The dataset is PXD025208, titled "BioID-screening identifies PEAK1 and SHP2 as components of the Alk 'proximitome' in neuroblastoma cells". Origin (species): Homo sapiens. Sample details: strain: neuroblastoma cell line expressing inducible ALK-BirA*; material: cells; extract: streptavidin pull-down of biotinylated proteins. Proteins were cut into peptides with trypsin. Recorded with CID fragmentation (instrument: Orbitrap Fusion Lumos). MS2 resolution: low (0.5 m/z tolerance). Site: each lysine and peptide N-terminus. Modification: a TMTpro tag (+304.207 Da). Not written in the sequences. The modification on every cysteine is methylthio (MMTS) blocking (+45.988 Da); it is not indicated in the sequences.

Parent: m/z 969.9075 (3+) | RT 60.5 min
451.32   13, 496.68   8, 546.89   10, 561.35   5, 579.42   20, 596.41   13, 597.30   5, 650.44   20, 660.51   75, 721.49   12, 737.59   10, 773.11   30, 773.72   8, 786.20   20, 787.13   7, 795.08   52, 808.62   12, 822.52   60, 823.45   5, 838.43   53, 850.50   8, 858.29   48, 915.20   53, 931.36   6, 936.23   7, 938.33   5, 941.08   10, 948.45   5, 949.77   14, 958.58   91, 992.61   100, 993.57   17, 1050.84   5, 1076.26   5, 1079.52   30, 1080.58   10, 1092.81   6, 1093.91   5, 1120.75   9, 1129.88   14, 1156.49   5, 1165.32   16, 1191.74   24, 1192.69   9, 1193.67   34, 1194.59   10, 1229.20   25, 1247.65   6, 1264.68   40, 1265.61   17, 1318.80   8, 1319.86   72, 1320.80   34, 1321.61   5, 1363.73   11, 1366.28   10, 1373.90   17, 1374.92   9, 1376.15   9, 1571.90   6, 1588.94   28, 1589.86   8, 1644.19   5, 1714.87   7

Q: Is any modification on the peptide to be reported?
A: Nope.

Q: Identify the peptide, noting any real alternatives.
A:
  KLLEVQPQVANSPSSAAQK	99%

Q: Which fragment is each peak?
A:
| m/z | ion |
|---|---|
| 451.32 | y1 |
| 546.89 | b4(2+) |
| 561.35 | y2-H2O |
| 579.42 | y2 |
| 596.41 | b5(2+) |
| 650.44 | y3 |
| 660.51 | b6(2+) |
| 721.49 | y4 |
| 737.59 | b1 or y12-H2O(2+) |
| 773.11 | b8(2+) |
| 795.08 | y13(2+) |
| 808.62 | y5 |
| 822.52 | b9(2+) |
| 858.29 | b10(2+) |
| 915.20 | b11(2+) |
| 949.77 | b12-H2O(2+) |
| 958.58 | b12(2+) |
| 992.61 | y7 |
| 993.57 | y7 13C |
| 1050.84 | b14(2+) |
| 1079.52 | y8 |
| 1080.58 | y8 13C |
| 1092.81 | b4 |
| 1120.75 | b16-H2O(2+) |
| 1129.88 | b16(2+) |
| 1165.32 | b17(2+) |
| 1191.74 | b5 |
| 1192.69 | b5 13C |
| 1193.67 | y9 |
| 1194.59 | y9 13C |
| 1229.20 | b18(2+) |
| 1247.65 | y10-NH3 |
| 1264.68 | y10 |
| 1265.61 | y10 13C |
| 1319.86 | b6 |
| 1320.80 | b6 13C |
| 1363.73 | y11 |
| 1571.90 | y13-NH3 |
| 1588.94 | y13 |
| 1589.86 | y13 13C |
| 1644.19 | b9 |

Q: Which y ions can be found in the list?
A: y1, y2, y3, y4, y5, y7, y8, y9, y10, y11 and y13.

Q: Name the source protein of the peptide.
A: EH domain-binding protein 1 (EHBP1, Q8NDI1), residues 953 to 971.